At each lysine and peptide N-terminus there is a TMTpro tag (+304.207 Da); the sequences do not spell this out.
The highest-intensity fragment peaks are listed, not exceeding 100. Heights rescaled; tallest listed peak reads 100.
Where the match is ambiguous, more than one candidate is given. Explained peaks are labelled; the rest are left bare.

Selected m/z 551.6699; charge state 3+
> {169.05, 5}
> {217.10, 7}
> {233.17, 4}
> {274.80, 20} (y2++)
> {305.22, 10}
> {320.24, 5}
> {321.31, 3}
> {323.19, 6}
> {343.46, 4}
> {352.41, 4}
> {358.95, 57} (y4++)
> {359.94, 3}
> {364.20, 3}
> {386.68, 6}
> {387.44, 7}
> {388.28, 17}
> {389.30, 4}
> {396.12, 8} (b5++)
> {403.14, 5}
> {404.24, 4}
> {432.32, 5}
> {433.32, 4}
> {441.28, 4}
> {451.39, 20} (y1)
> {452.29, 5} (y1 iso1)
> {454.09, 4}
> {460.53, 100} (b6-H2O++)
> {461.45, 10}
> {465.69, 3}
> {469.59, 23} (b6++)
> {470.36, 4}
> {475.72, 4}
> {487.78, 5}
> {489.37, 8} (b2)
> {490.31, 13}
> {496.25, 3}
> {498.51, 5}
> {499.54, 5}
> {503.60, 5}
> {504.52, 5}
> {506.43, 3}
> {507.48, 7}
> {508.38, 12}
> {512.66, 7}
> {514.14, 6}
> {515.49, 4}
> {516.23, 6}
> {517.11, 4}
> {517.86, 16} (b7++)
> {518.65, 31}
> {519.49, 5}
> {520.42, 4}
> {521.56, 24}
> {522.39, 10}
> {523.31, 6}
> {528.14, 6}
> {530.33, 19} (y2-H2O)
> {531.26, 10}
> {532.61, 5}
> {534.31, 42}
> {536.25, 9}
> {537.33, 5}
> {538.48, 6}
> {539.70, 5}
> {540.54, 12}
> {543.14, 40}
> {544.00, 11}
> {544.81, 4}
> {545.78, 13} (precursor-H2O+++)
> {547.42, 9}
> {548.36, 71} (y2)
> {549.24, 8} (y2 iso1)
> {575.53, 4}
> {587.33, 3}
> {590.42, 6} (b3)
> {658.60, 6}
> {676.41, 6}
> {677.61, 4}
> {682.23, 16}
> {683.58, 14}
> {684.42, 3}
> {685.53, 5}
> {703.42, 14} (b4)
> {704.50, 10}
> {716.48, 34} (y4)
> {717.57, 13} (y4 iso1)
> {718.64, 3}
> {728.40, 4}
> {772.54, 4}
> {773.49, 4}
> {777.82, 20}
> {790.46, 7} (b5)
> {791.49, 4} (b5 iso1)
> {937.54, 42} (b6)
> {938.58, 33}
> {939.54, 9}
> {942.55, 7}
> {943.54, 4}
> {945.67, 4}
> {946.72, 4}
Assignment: AITLSM[Oxidation]PAPK (confidence 99%)
Modified residues: oxidation on M6
Elemental formula: C62[13C]14H131N13[15N]4O20S
Matched intensity: 43%
Cleavages seen: 8 of 9
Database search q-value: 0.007
Protein: Ankyrin 2, isoform U (Ank2, M9MRX4)

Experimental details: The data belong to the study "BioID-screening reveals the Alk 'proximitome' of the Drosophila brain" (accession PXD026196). The sample was prepared from Drosophila melanogaster. Streptavidin pull-down of biotinylated proteins from larval brains, on-bead LysC/trypsin digestion, TMTpro labelling, high-pH reversed-phase fractionation; nanoLC C18 on Orbitrap Fusion Lumos, data-dependent SPS-MS3 reporter quantitation. Conditions of this sample: material: larval brain; extract: streptavidin pull-down of biotinylated proteins. Protease for the digest: trypsin. The spectra come from Orbitrap Fusion Lumos, and fragmentation was by CID. Fragment masses are of low resolution, good to about 0.5 m/z.